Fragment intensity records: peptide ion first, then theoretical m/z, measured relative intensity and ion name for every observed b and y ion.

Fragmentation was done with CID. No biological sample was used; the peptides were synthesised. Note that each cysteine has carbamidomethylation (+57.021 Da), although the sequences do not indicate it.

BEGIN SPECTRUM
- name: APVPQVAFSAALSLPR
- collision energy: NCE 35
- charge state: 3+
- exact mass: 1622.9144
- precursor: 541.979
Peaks
472.288,100.00 "y4"
385.256,50.98 "y3"
585.372,38.99 "y5"
1039.557,33.01 "b11"
656.409,29.00 "y6"
272.172,27.00 "y2"
663.382,15.00 "b7"
968.520,12.00 "b10"
516.795,11.00 "y10 2+"
493.277,8.00 "b5"
810.451,8.00 "b8"
293.190,7.00 "y5 2+"
678.885,7.00 "y13 2+"
727.446,6.00 "y7"
175.119,5.00 "y1"
328.708,5.00 "y6 2+"
407.743,5.00 "y8 2+"
592.345,5.00 "b6"
630.359,5.00 "y12 2+"
897.483,5.00 "b9"
364.227,4.00 "y7 2+"
481.277,4.00 "y9 2+"
728.420,4.00 "y14 2+"
814.478,3.00 "y8"
268.166,2.00 "b3"
566.330,2.00 "y11 2+"
169.097,1.00 "b2"
END SPECTRUM

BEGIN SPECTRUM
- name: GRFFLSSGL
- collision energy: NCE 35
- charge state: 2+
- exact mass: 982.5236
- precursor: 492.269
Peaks
621.351,100.00 "b5"
852.436,83.98 "b8"
363.187,71.00 "y4"
426.722,68.99 "b8 2+"
708.383,62.99 "b6"
795.415,54.00 "b7"
189.123,33.01 "y2"
276.155,31.01 "y3"
476.271,18.99 "y5"
508.267,18.99 "b4"
361.198,7.00 "b3"
623.340,7.00 "y6"
463.758,6.00 "y8 2+"
770.408,6.00 "y7"
214.130,5.00 "b2"
398.211,3.00 "b7 2+"
254.637,1.00 "b4 2+"
END SPECTRUM

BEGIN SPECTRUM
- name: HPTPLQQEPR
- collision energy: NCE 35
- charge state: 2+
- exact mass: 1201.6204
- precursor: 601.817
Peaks
533.288,100.00 "y9 2+"
235.119,77.98 "b2"
968.516,71.00 "y8"
867.468,66.02 "y7"
434.238,45.00 "y7 2+"
272.172,38.99 "y2"
931.463,30.00 "b8"
1065.569,15.00 "y9"
484.762,12.00 "y8 2+"
657.331,8.00 "y5"
273.655,4.00 "b5 2+"
336.167,3.00 "b3"
529.273,3.00 "y4"
770.416,2.00 "y6"
175.119,1.00 "y1"
337.685,1.00 "b6 2+"
401.214,1.00 "y3"
END SPECTRUM

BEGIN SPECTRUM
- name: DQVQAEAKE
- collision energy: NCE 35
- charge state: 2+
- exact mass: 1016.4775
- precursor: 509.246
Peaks
774.399,100.00 "y7"
675.331,75.98 "y6"
742.337,73.00 "b7"
244.093,68.02 "b2"
435.719,52.00 "b8 2+"
870.432,52.00 "b8"
547.272,47.00 "y5"
343.161,37.01 "b3"
671.299,36.01 "b6"
347.193,32.01 "y3"
276.155,28.00 "y2"
476.235,24.00 "y4"
542.257,18.99 "b5"
471.220,18.01 "b4"
148.060,12.00 "y1"
451.733,10.00 "y8 2+"
387.703,6.00 "y7 2+"
END SPECTRUM

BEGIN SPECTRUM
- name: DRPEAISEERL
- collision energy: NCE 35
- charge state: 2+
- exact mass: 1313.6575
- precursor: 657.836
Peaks
600.323,100.00 "y10 2+"
898.427,21.00 "b8"
1043.537,20.00 "y9"
417.246,18.01 "y3"
817.441,9.00 "y7"
592.289,7.00 "b10 2+"
1027.469,6.00 "b9"
272.135,5.00 "b2"
288.203,5.00 "y2"
498.231,4.00 "b4"
522.272,4.00 "y9 2+"
633.320,4.00 "y5"
682.352,4.00 "b6"
569.268,2.00 "b5"
746.404,2.00 "y6"
769.384,2.00 "b7"
946.484,2.00 "y8"
END SPECTRUM

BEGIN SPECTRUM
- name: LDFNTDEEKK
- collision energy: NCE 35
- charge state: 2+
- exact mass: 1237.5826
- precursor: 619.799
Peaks
505.743,100.00 "y8 2+"
863.411,45.00 "y7"
1010.479,30.00 "y8"
563.257,29.00 "y9 2+"
591.277,17.00 "b5"
1092.484,12.00 "b9"
229.118,11.00 "b2"
376.187,7.00 "b3"
432.209,5.00 "y7 2+"
648.320,5.00 "y5"
1125.506,5.00 "y9"
533.293,1.00 "y4"
END SPECTRUM